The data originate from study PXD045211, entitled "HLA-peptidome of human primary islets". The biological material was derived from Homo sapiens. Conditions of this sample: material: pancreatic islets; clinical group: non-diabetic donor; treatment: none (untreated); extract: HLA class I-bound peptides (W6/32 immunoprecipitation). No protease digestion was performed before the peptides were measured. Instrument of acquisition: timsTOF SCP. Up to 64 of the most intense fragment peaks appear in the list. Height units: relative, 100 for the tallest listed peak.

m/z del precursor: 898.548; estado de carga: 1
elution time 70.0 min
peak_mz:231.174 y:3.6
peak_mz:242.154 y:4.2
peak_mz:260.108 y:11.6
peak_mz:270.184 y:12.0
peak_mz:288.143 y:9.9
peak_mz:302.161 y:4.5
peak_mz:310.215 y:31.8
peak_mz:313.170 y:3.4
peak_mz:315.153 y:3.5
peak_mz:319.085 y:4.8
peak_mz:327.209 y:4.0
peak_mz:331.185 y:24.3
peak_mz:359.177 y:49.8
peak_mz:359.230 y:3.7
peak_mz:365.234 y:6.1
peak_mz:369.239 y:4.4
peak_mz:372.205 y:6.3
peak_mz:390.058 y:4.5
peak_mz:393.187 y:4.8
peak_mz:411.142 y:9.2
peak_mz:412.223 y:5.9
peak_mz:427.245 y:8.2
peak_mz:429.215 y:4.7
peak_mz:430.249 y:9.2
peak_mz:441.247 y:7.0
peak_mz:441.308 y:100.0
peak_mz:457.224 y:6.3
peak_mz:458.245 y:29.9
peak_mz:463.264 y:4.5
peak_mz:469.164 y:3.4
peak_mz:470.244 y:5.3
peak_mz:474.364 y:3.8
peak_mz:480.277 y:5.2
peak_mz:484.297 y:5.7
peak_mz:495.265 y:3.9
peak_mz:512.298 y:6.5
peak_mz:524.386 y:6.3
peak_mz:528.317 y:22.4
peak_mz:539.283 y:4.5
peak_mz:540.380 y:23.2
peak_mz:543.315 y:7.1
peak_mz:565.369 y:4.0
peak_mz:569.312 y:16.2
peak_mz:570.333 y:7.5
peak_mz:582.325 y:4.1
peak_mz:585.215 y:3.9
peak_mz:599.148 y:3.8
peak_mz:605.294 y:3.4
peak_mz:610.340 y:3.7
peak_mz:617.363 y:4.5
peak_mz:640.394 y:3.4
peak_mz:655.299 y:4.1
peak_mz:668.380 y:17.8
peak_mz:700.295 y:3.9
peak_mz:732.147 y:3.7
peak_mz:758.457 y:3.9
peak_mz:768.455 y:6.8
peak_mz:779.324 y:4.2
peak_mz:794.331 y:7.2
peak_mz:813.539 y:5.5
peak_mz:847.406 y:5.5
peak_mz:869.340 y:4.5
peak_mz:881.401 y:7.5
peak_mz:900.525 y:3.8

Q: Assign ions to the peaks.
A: 231.174 y2 +VI, 441.308 y4 +PI, 540.380 y5 +V, 260.108 b3 +GMA, 359.177 b4 +V, 458.245 b5 +V, 668.380 b7 +PI, 331.185 a4, 430.249 a5, 640.394 a7, 270.184 AVV internal, 310.215 VPI internal

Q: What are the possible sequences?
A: GMAVVPIVI
Conf.: confident

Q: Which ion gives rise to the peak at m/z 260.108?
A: The ion b3 gives the peak at m/z 260.108; it corresponds to the first 3 residues (GMA), charge 1+.

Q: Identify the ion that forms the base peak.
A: The identity of the m/z 441.308 peak is y4: the last 4 residues (PIVI), charge 1+.